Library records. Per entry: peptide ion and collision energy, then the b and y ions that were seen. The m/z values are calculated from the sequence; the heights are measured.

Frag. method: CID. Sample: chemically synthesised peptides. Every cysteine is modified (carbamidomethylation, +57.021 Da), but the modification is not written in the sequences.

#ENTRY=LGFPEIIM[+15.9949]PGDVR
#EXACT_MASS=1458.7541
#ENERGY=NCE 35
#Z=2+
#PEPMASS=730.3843
274.187 / 133 y2
318.181 / 15 b3
389.214 / 38 y3
402.208 / 14 y7(2+)
415.234 / 12 b4
446.236 / 15 y4
458.750 / 11 y8(2+)
523.271 / 19 y9(2+)
543.289 / 383 y5
544.277 / 137 b5
571.797 / 1000 y10(2+)
645.332 / 478 y11(2+)
657.361 / 141 b6
690.324 / 223 y6
770.445 / 87 b7
803.408 / 215 y7
916.492 / 104 y8
917.480 / 199 b8
1014.533 / 35 b9
1045.535 / 38 y9
1071.554 / 11 b10
1142.587 / 115 y10
1186.581 / 97 b11
1285.650 / 36 b12
1289.656 / 3 y11
1346.677 / 2 y12

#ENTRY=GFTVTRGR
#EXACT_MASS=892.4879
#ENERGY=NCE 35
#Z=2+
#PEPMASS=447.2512
175.119 / 236 y1
205.097 / 532 b2
232.140 / 373 y2
245.148 / 90 y4(2+)
294.682 / 299 y5(2+)
306.145 / 865 b3
331.685 / 8 b6(2+)
345.206 / 1000 y6(2+)
360.195 / 87 b7(2+)
388.242 / 177 y3
405.213 / 42 b4
418.741 / 180 y7(2+)
489.289 / 450 y4
506.261 / 35 b5
588.358 / 283 y5
662.362 / 235 b6
689.405 / 297 y6
719.383 / 355 b7
836.474 / 1 y7

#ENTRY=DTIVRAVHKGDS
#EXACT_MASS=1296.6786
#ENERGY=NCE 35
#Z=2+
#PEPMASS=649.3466
217.082 / 7 b2
221.077 / 2 y2
278.098 / 1 y3
330.166 / 13 b3
357.182 / 1 y7(2+)
378.224 / 1 b7(2+)
406.193 / 255 y4
429.234 / 10 b4
435.233 / 6 y8(2+)
446.754 / 95 b8(2+)
484.767 / 30 y9(2+)
510.801 / 976 b9(2+)
539.312 / 323 b10(2+)
541.309 / 57 y10(2+)
543.252 / 176 y5
585.336 / 67 b5
591.833 / 411 y11(2+)
596.825 / 1000 b11(2+)
642.321 / 10 y6
656.373 / 30 b6
713.358 / 44 y7
755.441 / 387 b7
869.459 / 48 y8
892.500 / 598 b8
968.527 / 47 y9
1020.595 / 12 b9
1081.611 / 12 y10
1192.643 / 1 b11

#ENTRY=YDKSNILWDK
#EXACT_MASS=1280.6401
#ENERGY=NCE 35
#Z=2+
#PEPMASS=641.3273
262.140 / 131 y2
279.098 / 35 b2
361.179 / 2 b6(2+)
394.719 / 1 y6(2+)
407.193 / 56 b3
417.721 / 2 b7(2+)
438.235 / 2 y7(2+)
448.219 / 331 y3
494.225 / 107 b4
502.282 / 1000 y8(2+)
510.761 / 3 b8(2+)
559.796 / 264 y9(2+)
561.303 / 319 y4
568.275 / 11 b9(2+)
608.267 / 45 b5
674.387 / 73 y5
721.352 / 208 b6
788.430 / 190 y6
834.436 / 302 b7
875.462 / 751 y7
1003.557 / 192 y8
1020.515 / 194 b8
1118.584 / 56 y9
1135.542 / 251 b9

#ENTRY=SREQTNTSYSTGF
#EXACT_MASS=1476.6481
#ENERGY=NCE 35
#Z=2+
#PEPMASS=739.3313
223.108 / 71 y2
244.140 / 18 b2
324.155 / 136 y3
373.183 / 25 b3
409.194 / 9 b7(2+)
411.187 / 261 y4
452.710 / 7 b8(2+)
501.242 / 112 b4
534.241 / 47 b9(2+)
574.251 / 220 y5
577.757 / 62 b10(2+)
602.289 / 368 b5
628.281 / 123 b11(2+)
656.792 / 483 b12(2+)
661.283 / 232 y6
716.332 / 269 b6
762.330 / 107 y7
817.380 / 392 b7
876.373 / 98 y8
904.412 / 345 b8
977.421 / 104 y9
1067.475 / 1000 b9
1105.480 / 18 y10
1154.507 / 387 b10
1234.522 / 59 y11
1255.555 / 99 b11
1312.576 / 15 b12

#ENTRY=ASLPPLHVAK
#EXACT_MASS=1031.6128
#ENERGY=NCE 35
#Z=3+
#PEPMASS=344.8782
147.113 / 43 y1
159.076 / 115 b2
159.113 / 115 y3(2+)
218.150 / 5 y2
227.642 / 15 y4(2+)
272.160 / 57 b3
284.184 / 9 y5(2+)
317.218 / 18 y3
332.711 / 90 y6(2+)
369.213 / 3 b4
381.237 / 1000 y7(2+)
408.242 / 223 b8(2+)
437.779 / 831 y8(2+)
466.266 / 6 b5
481.295 / 93 y9(2+)
567.361 / 1 y5
579.350 / 1 b6
664.414 / 57 y6
761.467 / 6 y7

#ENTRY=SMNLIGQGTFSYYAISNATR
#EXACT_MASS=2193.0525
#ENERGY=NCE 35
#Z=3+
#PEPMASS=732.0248
219.080 / 14 b2
231.127 / 10 y4(2+)
276.167 / 20 y2
331.185 / 20 y6(2+)
333.123 / 74 b3
347.204 / 38 y3
446.207 / 245 b4
448.235 / 46 y8(2+)
461.247 / 165 y4
529.767 / 26 y9(2+)
548.279 / 227 y5
559.291 / 322 b5
573.283 / 37 y10(2+)
616.312 / 78 b6
661.363 / 202 y6
697.341 / 141 y12(2+)
725.852 / 35 y13(2+)
744.371 / 76 b7
789.881 / 128 y14(2+)
801.392 / 158 b8
818.392 / 1000 y15(2+)
874.934 / 719 y16(2+)
895.463 / 152 y8
902.440 / 60 b9
988.497 / 287 y18(2+)
1049.508 / 32 b10
1058.526 / 34 y9
1136.541 / 15 b11
1145.559 / 24 y10
1292.627 / 7 y11
1299.604 / 50 b12
1450.696 / 3 y13
1462.667 / 11 b13
1533.704 / 38 b14
1578.755 / 2 y14
1646.788 / 5 b15
1733.820 / 1 b16

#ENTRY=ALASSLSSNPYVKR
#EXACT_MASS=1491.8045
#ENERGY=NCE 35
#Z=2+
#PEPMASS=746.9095
256.166 / 42 b3
303.214 / 67 y2
343.198 / 40 b4
402.282 / 61 y3
430.230 / 42 b5
432.240 / 27 y7(2+)
475.756 / 30 y8(2+)
532.298 / 77 y9(2+)
543.314 / 67 b6
565.346 / 33 y4
575.814 / 140 y10(2+)
619.330 / 437 y11(2+)
630.346 / 35 b7
654.849 / 747 y12(2+)
659.854 / 15 b13(2+)
662.398 / 438 y5
711.391 / 103 y13(2+)
717.378 / 59 b8
776.441 / 189 y6
831.421 / 78 b9
863.473 / 419 y7
928.473 / 11 b10
950.505 / 1000 y8
1063.589 / 419 y9
1091.537 / 21 b11
1150.621 / 220 y10
1190.605 / 49 b12
1237.654 / 138 y11
1308.691 / 92 y12
1318.700 / 32 b13
1421.775 / 3 y13

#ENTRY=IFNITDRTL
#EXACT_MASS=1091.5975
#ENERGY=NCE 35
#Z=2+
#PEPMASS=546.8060
233.150 / 346 y2
252.642 / 1 y4(2+)
261.160 / 252 b2
303.166 / 1 y5(2+)
359.708 / 2 y6(2+)
375.203 / 359 b3
389.251 / 69 y3
416.730 / 34 y7(2+)
430.735 / 7 b7(2+)
488.287 / 274 b4
490.264 / 96 y8(2+)
504.278 / 252 y4
589.334 / 59 b5
605.325 / 1000 y5
704.361 / 23 b6
718.409 / 303 y6
832.452 / 962 y7
860.462 / 101 b7
961.510 / 58 b8
979.521 / 67 y8

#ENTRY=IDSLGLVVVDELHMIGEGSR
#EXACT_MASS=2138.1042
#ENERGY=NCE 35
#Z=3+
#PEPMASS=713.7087
229.118 / 46 b2
253.122 / 15 y5(2+)
262.151 / 7 y2
316.150 / 42 b3
319.172 / 16 y3
375.184 / 10 y7(2+)
429.234 / 34 b4
443.714 / 46 y8(2+)
448.215 / 17 y4
486.256 / 54 b5
500.256 / 29 y9(2+)
505.237 / 95 y5
599.340 / 134 b6
618.321 / 65 y6
622.290 / 212 y11(2+)
671.825 / 190 y12(2+)
698.408 / 187 b7
721.359 / 194 y13(2+)
749.361 / 51 y7
761.403 / 39 b14(2+)
770.893 / 573 y14(2+)
797.477 / 45 b8
817.945 / 41 b15(2+)
827.435 / 241 y15(2+)
846.455 / 31 b16(2+)
855.946 / 1000 y16(2+)
886.420 / 67 y8
896.545 / 41 b9
912.488 / 150 y17(2+)
939.487 / 103 b18(2+)
956.004 / 690 y18(2+)
983.004 / 30 b19(2+)
999.504 / 22 y9
1011.572 / 25 b10
1013.517 / 225 y19(2+)
1128.547 / 14 y10
1140.615 / 14 b11
1253.699 / 14 b12
1390.758 / 2 b13

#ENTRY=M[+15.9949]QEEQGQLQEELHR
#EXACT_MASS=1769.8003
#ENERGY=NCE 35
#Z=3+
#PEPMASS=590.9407
175.119 / 64 y1
213.135 / 74 y3(2+)
276.101 / 244 b2
312.178 / 115 y2
342.177 / 59 y5(2+)
405.144 / 228 b3
406.206 / 109 y6(2+)
425.262 / 131 y3
462.749 / 249 y7(2+)
534.186 / 281 b4
554.305 / 286 y4
555.289 / 836 y9(2+)
619.318 / 263 y10(2+)
662.245 / 107 b5
683.839 / 1000 y11(2+)
719.266 / 67 b6
748.360 / 894 y12(2+)
798.852 / 62 b13(2+)
811.406 / 258 y6
812.390 / 358 y13(2+)
847.325 / 193 b7
924.490 / 112 y7
960.409 / 53 b8
1052.548 / 30 y8
1088.468 / 8 b9
1109.570 / 9 y9
1217.510 / 6 b10
1346.553 / 5 b11
1459.637 / 2 b12

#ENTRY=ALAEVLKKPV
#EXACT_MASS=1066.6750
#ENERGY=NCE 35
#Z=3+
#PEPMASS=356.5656
118.086 / 1 y1
185.128 / 360 b2
215.139 / 29 y2
236.168 / 2 y4(2+)
256.166 / 9 b3
292.710 / 4 y5(2+)
385.208 / 7 b4
427.279 / 1 b8(2+)
442.284 / 786 y8(2+)
471.329 / 17 y4
475.805 / 1 b9(2+)
484.277 / 3 b5
498.826 / 1000 y9(2+)
584.413 / 23 y5
597.361 / 1 b6
683.481 / 19 y6
725.456 / 1 b7
812.524 / 1 y7
853.551 / 1 b8
883.561 / 1 y8

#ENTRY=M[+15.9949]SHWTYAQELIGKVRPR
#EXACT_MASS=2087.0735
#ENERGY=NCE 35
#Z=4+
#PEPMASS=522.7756
175.119 / 38 y1
176.452 / 3 y4(3+)
219.150 / 11 y5(3+)
235.075 / 50 b2
238.157 / 6 y6(3+)
264.174 / 11 y4(2+)
272.172 / 25 y2
313.547 / 53 y8(3+)
328.222 / 17 y5(2+)
330.134 / 35 b5(2+)
356.561 / 193 y9(3+)
356.732 / 193 y6(2+)
372.134 / 42 b3
399.247 / 113 y10(3+)
411.666 / 269 b6(2+)
413.275 / 473 y7(2+)
422.926 / 181 y11(3+)
428.273 / 40 y3
447.184 / 238 b7(2+)
469.817 / 866 y8(2+)
477.281 / 145 y12(3+)
511.213 / 533 b8(2+)
527.341 / 10 y4
534.338 / 1000 y9(2+)
554.277 / 19 b14(3+)
558.213 / 86 b4
575.735 / 169 b9(2+)
598.367 / 893 y10(2+)
606.310 / 29 b15(3+)
618.676 / 179 y15(3+)
632.277 / 95 b10(2+)
633.886 / 394 y11(2+)
638.661 / 65 b16(3+)
647.687 / 95 y16(3+)
655.436 / 62 y5
659.261 / 142 b5
712.458 / 82 y6
715.417 / 95 y12(2+)
717.330 / 67 b12(2+)
765.941 / 19 y13(2+)
781.377 / 8 b13(2+)
822.324 / 157 b6
825.542 / 11 y7
893.361 / 149 b7
927.510 / 4 y15(2+)
938.626 / 1 y8
957.488 / 7 b16(2+)
1021.420 / 32 b8
1067.668 / 31 y9
1150.462 / 25 b9
1263.546 / 2 b10
1266.764 / 5 y11

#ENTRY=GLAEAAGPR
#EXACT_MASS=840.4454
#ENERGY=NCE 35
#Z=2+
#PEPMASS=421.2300
171.113 / 267 b2
175.119 / 8 y1
200.619 / 2 y4(2+)
236.137 / 1 y5(2+)
242.150 / 178 b3
272.172 / 177 y2
300.659 / 6 y6(2+)
329.193 / 1000 y3
336.177 / 300 y7(2+)
371.193 / 216 b4
392.719 / 10 y8(2+)
400.230 / 500 y4
442.230 / 261 b5
471.267 / 425 y5
513.267 / 737 b6
570.288 / 117 b7
600.310 / 345 y6
667.341 / 9 b8
671.347 / 836 y7